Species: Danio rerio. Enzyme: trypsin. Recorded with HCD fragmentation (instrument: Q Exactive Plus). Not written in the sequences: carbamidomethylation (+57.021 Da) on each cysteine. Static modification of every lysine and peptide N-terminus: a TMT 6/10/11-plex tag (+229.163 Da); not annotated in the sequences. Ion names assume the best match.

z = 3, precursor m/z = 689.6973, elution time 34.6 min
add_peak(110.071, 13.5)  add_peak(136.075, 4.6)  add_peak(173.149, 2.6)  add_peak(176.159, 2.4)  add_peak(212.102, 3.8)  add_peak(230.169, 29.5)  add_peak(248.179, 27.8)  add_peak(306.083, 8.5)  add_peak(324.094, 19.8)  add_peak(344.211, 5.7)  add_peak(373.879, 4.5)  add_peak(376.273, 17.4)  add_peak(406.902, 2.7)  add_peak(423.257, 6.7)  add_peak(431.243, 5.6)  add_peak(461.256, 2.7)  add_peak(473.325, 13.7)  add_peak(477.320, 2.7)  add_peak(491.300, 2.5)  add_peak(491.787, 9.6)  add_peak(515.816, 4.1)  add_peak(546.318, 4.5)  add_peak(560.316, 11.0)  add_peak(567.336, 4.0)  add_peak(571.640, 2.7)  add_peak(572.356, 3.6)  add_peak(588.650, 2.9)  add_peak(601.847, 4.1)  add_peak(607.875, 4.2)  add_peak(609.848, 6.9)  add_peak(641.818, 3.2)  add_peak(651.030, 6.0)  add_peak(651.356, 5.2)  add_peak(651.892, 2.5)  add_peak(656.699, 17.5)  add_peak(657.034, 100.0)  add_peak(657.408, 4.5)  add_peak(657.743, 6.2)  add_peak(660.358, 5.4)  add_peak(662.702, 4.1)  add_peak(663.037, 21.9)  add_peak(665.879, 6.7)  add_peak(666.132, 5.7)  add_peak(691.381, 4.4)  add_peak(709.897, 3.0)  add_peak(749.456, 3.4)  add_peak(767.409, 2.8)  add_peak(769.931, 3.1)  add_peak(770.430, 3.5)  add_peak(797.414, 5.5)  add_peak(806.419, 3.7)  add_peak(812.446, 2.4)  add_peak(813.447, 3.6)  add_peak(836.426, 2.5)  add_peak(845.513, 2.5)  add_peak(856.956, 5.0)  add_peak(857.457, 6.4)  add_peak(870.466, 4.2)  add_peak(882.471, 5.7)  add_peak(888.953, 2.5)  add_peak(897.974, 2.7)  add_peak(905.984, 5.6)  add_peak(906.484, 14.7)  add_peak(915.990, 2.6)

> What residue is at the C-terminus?
K, lysine.

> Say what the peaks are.
precursor-H3PO4(3+) (657.034) | tag ion (230.169) | y1 (376.273) | b1 (344.211) | b2 (431.243) | b10-H3PO4(2+) (797.414) | b7-H3PO4(2+) (601.847) | b6(2+) (567.336) | y10-H3PO4(2+) (813.447) | y9-H3PO4(2+) M+1 (770.430) | y9-H3PO4(2+) (769.931) | y4 (767.409) | y5-H3PO4 (836.426) | y2 (491.300)

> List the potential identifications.
1. NSPTFKS(ph)FEDK, 98%

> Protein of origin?
Tpd52 like 2b isoform X1 (tpd52l2b, A0A8M9PWB5), residues 202 to 212.

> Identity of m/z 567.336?
The m/z 567.336 peak is b6(2+), meaning the first 6 residues (NSPTFK), charge 2+.